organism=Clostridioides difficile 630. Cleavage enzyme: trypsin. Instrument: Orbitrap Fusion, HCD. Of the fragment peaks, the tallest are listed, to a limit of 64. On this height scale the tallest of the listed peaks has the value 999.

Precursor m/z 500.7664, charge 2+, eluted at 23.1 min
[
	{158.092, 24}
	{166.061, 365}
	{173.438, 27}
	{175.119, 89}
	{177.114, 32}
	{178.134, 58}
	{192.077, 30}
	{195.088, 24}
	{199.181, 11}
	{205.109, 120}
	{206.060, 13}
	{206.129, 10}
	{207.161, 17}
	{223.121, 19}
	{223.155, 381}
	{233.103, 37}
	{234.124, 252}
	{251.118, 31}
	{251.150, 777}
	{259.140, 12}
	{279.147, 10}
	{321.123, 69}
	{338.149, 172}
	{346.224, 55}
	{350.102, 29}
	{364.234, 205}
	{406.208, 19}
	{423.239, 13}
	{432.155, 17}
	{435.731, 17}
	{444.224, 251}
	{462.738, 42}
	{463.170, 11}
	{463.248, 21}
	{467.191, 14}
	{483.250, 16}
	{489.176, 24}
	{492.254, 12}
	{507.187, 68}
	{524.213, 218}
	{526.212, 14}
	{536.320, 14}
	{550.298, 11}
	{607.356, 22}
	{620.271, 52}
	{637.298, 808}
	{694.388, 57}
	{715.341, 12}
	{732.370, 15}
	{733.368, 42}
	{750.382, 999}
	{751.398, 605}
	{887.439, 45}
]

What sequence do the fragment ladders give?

Precursor m/z 500.7664 at 2+ works out to 999.518 Da neutral mass.

Beginning at water plus a proton (19.018), read the y ions from the C-terminus:
y1 175.119: +156.101 = R
y2 338.149: +163.030 = M(+31.99)
y3 467.191: +129.042 = E
y4 524.213: +57.022 = G
y5 637.298: +113.085 = L/I
y6 750.382: +113.084 = L/I
y7 887.439: +137.057 = H
MH+ minus the last y ion: 113.09 = L/I

b ions, from the N-terminus, starting at a proton (1.007):
b2 251.150: +250.143 = a gap that could be H + L/I
b3 364.234: +113.084 = L/I

matched_peptide = IHILGEM(diox)R; calculated_mass = 999.517 Da. The ladders do not distinguish L from I.

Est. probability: 90%
Assignments:
- 158.092: y_1-NH3
- 175.119: y_1
- 223.155: a_2
- 251.150: b_2
- 321.123: y_2-NH3
- 338.149: y_2
- 346.224: b_3-H2O
- 350.102: GEM(diox) internal
- 364.234: b_3
- 444.224: y_7^2
- 467.191: y_3
- 492.254: prec-NH3^2
- 507.187: y_4-NH3
- 524.213: y_4
- 620.271: y_5-NH3
- 637.298: y_5
- 732.370: y_6-H2O
- 750.382: y_6
- 887.439: y_7